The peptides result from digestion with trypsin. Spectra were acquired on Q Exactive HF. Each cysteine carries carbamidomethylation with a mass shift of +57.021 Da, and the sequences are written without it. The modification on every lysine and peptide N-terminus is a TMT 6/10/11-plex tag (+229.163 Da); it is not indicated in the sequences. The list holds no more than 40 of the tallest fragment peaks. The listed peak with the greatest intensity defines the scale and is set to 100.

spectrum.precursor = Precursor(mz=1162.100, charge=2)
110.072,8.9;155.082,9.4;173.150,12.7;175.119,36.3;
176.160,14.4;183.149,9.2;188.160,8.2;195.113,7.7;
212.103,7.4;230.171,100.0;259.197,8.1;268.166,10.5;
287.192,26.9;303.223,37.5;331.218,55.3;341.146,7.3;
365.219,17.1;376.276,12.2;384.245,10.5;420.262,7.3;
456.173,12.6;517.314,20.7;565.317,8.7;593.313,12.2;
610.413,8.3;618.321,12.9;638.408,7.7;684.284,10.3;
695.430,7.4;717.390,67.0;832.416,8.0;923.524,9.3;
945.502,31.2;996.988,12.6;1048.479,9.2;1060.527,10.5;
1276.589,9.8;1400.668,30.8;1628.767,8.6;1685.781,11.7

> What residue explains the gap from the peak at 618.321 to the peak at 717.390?
Gap of 99.069 observed, consistent with residue mass 99.068 for valine (V).

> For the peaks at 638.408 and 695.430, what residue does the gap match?
The residue matching the gap of 57.022 is glycine (G), residue mass 57.021.

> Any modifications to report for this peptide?
None to report.

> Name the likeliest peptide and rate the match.
  TPPLGPMPNEDIDVSNLER, 0.99

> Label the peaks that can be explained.
internal-GP (155.082), y1 (175.119), internal-PP (195.113), internal-PN (212.103), intact tag (230.171), internal-PLG (268.166), a1 (303.223), b1 (331.218), internal-PNE (341.146), internal-PPLG (365.219), internal-PNED (456.173), internal-PPLGPM (593.313), a4 (610.413), y5 (618.321), b4 (638.408), internal-PNEDID (684.284), b5 (695.430), y6 (717.390), y7 (832.416), b7 (923.524), y8 (945.502), y18 2+ (996.988), y9 (1060.527), y12 (1400.668), y14 (1628.767), y15 (1685.781)

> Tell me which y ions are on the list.
y1, y5, y6, y7, y8, y9, y12, y14, y15 and y18.

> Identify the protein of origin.
Large ribosomal subunit protein mL38 (Mrpl38, Q8K2M0), residues 29 to 47.